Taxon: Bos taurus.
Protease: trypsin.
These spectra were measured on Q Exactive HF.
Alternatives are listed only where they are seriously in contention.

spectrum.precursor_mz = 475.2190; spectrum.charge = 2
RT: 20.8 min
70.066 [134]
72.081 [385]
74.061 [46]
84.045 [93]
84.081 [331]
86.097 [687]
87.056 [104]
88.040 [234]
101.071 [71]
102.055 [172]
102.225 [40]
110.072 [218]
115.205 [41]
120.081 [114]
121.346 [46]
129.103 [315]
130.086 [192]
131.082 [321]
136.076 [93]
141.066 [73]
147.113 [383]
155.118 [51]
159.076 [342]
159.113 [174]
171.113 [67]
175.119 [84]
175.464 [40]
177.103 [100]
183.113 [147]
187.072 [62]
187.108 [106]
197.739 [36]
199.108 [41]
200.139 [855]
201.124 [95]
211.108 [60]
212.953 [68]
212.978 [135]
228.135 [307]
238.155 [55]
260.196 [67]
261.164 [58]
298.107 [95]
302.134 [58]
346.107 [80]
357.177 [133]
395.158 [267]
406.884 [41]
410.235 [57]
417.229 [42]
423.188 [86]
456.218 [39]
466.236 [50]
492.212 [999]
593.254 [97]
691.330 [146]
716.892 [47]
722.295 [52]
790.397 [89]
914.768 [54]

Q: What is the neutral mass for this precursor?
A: 948.423 Da, i.e. (m/z − 1.00728) × 2.

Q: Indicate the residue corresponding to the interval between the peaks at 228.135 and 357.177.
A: For a gap of 129.042, the match is glutamate (E), with residue mass 129.043.

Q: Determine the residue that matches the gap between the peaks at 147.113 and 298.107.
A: The spacing of 150.994 matches cysteine (C) with trioxidation, whose residue mass is 150.994.

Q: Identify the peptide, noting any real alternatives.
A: NLETPPC[Trioxidation]K (90%)

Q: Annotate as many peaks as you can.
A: 147.113 = y1 | 298.107 = y2 | 395.158 = y3 | 492.212 = y4 | 593.254 = y5 | 722.295 = y6 | 228.135 = b2 | 357.177 = b3 | 129.103 = y1-H2O | 130.086 = y1-NH3 | 211.108 = b2-NH3 | 87.056 = a1 | 200.139 = a2 | 171.113 = int TP-CO | 199.108 = int TP | 346.107 = int PPC[Trioxidation] | 70.066 = Imm-P | 74.061 = Imm-T | 84.045 = Imm-E-H2O | 84.081 = Imm-K-NH3 | 86.097 = Imm-L/I | 102.055 = Imm-E

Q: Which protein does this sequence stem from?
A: Adenylate kinase 2, mitochondrial (AK2, P08166), residues 88 to 95.

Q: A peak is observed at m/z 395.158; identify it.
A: Ion: y3. m/z: 395.158. Corresponds to the last 3 residues (PCK), charge 1+.

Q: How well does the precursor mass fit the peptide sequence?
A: Theoretical m/z 475.2184; mass error +1.3 ppm.

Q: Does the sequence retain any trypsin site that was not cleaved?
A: Count: 0.